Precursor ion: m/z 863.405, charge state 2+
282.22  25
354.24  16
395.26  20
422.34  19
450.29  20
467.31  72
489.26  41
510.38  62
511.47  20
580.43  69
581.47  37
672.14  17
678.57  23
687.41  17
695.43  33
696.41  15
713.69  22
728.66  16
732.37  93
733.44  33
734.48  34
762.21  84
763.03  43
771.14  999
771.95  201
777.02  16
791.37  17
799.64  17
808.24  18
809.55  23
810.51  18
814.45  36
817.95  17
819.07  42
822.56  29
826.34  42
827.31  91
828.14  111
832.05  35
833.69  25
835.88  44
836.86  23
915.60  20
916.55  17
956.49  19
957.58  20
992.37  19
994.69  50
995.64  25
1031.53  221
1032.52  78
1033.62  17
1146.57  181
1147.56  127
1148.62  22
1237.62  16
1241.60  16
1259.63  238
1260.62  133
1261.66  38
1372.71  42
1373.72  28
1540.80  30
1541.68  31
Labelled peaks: 489.26 y4 | 732.37 y5 | 1031.53 y8 | 1146.57 y9 | 1259.63 y10 | 1372.71 y11 | 1540.80 y13 | 771.14 y13(2+) | 354.24 b4 | 467.31 b5 | 580.43 b6 | 695.43 b7 | 994.69 b10 | 1237.62 b11 | 827.31 y6-H2O | 956.49 y7-H2O | 1241.60 y10-H2O | 762.21 y13-H2O(2+) | 450.29 b5-NH3 | 734.48 b8-H2O | 696.41 b7 isotope | 733.44 y5 isotope | 995.64 b10 isotope | 1032.52 y8 isotope | 1147.56 y9 isotope | 1260.62 y10 isotope | 1373.72 y11 isotope | 1541.68 y13 isotope
Peptide call: GQPAIIDGELY[Phospho]NEVK
Confidence: 99%
Not ruled out: none close
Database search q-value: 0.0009
Protein: Nuclear migration protein nudC (NUDC, Q9Y266)
Organism: Homo sapiens
Precursor neutral mass: 1724.795 Da

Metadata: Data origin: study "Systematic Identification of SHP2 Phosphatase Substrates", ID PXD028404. Sample organism: Homo sapiens. The study identifies direct substrates of the tyrosine phosphatase SHP2 (PTPN11) by combining three phosphoproteomic experiments in SHP2-knockout HEK293 cells re-expressing wild-type or substrate-trapping (C459S/D425A) SHP2 after EGF stimulation. The experiments are pull-down of the trapping mutant complex, global phosphotyrosine profiling, and an in vitro dephosphorylation assay of vanadate-released trapped substrates. DOK1 pull-downs were used for validation. The sample: strain: HEK293 SHP2 knockout; material: cells; genotype: SHP2 C459S/D425A substrate-trapping mutant; treatment: EGF; extract: global, PT66 phosphotyrosine antibody and PolyMAC enrichment. enzyme=trypsin. The instrument was LTQ Orbitrap Velos, and the fragmentation method was CID. MS2 resolution: low (0.5 m/z tolerance).